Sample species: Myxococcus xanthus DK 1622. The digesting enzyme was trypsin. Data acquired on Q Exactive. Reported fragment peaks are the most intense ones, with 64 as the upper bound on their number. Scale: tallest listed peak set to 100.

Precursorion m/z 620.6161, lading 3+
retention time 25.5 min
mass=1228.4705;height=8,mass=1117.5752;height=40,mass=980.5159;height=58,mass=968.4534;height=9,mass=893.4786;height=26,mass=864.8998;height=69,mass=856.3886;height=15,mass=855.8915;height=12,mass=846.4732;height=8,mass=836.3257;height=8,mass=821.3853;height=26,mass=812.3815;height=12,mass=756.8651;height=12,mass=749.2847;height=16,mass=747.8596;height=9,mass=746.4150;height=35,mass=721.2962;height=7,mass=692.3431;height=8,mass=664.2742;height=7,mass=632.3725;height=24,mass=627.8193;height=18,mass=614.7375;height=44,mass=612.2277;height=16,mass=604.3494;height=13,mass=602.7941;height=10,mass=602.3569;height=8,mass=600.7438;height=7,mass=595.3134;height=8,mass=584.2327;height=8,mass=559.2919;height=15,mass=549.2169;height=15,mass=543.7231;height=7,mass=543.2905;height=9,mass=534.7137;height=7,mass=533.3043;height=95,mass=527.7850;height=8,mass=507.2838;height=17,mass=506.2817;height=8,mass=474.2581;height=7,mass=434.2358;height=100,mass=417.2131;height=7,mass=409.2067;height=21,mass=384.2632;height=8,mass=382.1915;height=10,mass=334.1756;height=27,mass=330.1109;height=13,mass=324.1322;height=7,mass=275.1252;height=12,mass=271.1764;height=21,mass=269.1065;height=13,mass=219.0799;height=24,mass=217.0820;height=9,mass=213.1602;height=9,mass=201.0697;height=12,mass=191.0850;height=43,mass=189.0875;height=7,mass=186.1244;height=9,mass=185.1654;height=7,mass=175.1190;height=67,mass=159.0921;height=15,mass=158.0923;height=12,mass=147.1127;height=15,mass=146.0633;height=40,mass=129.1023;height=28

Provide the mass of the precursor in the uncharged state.
Taking the proton mass 1.00728 off the m/z and then multiplying by 3 gives 1858.826 Da.

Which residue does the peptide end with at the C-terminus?
Arginine, i.e. R.

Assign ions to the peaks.
175.1190 y1, 434.2358 y4, 533.3043 y5, 632.3725 y6, 746.4150 y7, 893.4786 y8, 980.5159 y9, 1117.5752 y10, 559.2919 y10^2, 627.8193 y11^2, 692.3431 y12^2, 756.8651 y13^2, 821.3853 y14^2, 864.8998 y15^2, 219.0799 b2, 1228.4705 b10, 614.7375 b10^2, 664.2742 b11^2, 158.0923 y1-NH3, 417.2131 y4-NH3, 747.8596 y13-H2O^2, 812.3815 y14-H2O^2, 855.8915 y15-H2O^2, 856.3886 y15-NH3^2, 201.0697 b2-H2O, 330.1109 b3-H2O, 191.0850 a2, 189.0875 internal-SE-CO, 217.0820 internal-SE, 275.1252 internal-HH

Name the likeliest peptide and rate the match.
- MSEEEHHSFNVVGTTR (99%)

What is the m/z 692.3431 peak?
Identity of m/z 692.3431: y12^2 - the last 12 residues (EHHSFNVVGTTR), charge 2+.

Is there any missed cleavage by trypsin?
No site was missed.